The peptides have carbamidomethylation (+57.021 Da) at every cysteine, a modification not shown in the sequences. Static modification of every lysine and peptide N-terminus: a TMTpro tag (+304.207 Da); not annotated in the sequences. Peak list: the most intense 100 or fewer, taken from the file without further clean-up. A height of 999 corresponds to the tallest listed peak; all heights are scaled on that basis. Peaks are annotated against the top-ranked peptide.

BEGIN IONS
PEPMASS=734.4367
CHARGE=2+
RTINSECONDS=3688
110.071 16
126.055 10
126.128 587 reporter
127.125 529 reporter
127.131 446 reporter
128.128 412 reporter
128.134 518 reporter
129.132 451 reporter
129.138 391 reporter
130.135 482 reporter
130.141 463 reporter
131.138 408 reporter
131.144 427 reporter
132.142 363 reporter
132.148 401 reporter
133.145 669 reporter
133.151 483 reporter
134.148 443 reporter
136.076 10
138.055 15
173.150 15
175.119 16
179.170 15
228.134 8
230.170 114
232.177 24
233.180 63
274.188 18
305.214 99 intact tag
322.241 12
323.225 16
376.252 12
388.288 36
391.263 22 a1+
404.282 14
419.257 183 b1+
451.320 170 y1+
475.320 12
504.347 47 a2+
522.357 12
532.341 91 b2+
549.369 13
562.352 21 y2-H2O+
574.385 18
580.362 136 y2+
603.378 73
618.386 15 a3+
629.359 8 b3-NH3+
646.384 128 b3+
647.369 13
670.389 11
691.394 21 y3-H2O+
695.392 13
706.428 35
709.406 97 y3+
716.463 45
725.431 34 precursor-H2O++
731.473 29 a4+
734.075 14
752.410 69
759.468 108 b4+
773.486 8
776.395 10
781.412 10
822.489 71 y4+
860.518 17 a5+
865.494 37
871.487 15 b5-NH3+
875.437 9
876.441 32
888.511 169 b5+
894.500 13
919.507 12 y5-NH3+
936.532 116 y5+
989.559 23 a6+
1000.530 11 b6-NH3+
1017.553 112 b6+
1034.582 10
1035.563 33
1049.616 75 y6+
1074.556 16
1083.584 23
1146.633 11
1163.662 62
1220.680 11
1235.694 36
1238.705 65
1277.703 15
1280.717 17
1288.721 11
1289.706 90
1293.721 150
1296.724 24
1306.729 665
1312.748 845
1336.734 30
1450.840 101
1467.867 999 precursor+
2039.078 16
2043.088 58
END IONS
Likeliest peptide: NLNLEEK
Confidence in the match: 90%
Modifications: only the fixed ones
Formula: C52[13C]14H112N12[15N]4O20
Precursor mass error: -0.1 ppm
Neutral mass: 1466.859 Da

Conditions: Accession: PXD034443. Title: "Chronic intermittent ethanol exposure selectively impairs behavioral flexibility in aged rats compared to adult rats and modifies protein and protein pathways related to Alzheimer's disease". Derived from Rattus norvegicus. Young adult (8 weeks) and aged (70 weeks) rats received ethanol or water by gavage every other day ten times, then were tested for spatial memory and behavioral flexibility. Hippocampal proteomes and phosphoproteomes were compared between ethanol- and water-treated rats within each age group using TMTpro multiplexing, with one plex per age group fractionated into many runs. Sample details: material: hippocampus; time: young adult (8 weeks old at start); tmt mix: ethanol gavage and water gavage rats; fraction: 1. Protease for the digest: trypsin. These spectra were measured on Q Exactive HF.